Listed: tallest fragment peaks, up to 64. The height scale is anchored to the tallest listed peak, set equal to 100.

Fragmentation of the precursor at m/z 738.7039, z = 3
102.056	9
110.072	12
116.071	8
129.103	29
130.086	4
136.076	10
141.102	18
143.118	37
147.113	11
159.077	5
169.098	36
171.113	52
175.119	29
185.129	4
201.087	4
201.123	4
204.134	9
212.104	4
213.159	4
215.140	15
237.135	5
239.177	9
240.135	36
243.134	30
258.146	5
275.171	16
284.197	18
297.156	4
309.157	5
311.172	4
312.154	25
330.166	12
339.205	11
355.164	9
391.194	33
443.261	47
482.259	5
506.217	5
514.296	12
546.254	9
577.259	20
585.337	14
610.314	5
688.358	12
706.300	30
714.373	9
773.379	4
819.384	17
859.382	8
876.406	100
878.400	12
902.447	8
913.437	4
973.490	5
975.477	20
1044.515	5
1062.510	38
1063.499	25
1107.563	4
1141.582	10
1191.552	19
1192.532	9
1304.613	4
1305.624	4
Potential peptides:
1. IANPE(me)AYASAAPAASTEAAPAAGK	probable, 85%
Formula: C96H152N26O34
Theoretical neutral mass: 2213.0964 Da
Mass error: -3.0 ppm
Intensity explained: 22%
Protein match: Large ribosomal subunit protein uL10 (p0, Q96TJ5)
Organism: Neurospora crassa
Fragment annotation: immonium E (102.056); y1-H2O (129.103); y1-NH3 (130.086); immonium Y (136.076); y1 (147.113); b2 (185.129); y2 (204.134); y3-NH3 (258.146); y3 (275.171); y5 (443.261); y6 (514.296); y7 (585.337); b6 (610.314); y8 (714.373); b7 (773.379); y10 (902.447); b9-H2O (913.437); y11 (973.490); y12 (1044.515); y13 (1141.582)

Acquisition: The biological source of the sample is Neurospora crassa. The sample: strain: FGSC 2489; genotype: wild type; medium: Vogel's salts, pre-grown on 2% sucrose; treatment: D-galacturonic acid + L-rhamnose; dose: 1 mM each; time: 2 minute. For digestion, trypsin was used. Note that the instrument was Q Exactive.